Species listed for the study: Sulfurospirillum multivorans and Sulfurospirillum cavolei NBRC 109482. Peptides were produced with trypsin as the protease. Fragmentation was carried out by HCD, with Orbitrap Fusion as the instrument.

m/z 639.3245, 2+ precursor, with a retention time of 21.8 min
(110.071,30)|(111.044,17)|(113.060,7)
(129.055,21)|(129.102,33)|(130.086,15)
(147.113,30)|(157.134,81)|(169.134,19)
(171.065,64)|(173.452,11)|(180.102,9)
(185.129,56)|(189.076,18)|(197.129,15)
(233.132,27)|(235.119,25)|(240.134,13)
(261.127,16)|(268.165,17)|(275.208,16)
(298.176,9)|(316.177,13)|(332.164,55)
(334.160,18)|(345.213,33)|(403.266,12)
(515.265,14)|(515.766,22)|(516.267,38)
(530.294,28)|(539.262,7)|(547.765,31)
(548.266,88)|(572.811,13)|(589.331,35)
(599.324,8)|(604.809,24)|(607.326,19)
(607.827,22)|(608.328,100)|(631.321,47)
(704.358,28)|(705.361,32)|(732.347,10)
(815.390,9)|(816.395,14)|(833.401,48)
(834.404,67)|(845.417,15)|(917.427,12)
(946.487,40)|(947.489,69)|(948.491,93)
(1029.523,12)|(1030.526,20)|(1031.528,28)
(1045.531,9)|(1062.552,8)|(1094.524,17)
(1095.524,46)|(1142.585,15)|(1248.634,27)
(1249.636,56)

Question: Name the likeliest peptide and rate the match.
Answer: ALM(+15.99)IEDGEQKK 0.99

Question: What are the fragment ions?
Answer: 157.134 (a_2), 185.129 (b_2), 332.164 (b_3), 833.401 (y_7), 946.487 (y_8), 589.331 (y_5), 129.102 (y_1-H2O), 147.113 (y_1), 704.358 (y_6), 607.827 (parent-CH4SO^2 M+1), 607.326 (parent-CH4SO^2), 268.165 (b_3-CH4SO), 275.208 (y_2), 130.086 (y_1-NH3), 1029.523 (y_9-CH4SO), 403.266 (y_3), 815.390 (y_7-H2O)

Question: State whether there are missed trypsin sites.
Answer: Uncut after K10; total 1.

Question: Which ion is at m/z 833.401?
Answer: That's y_7 at m/z 833.401, in other words the last 7 residues (EDGEQKK), charge 1+.

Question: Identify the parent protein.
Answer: Ferritin-like protein (SMUL_1029, A0AA86DZ25, Sulfurospirillum multivorans), residues 111 to 121.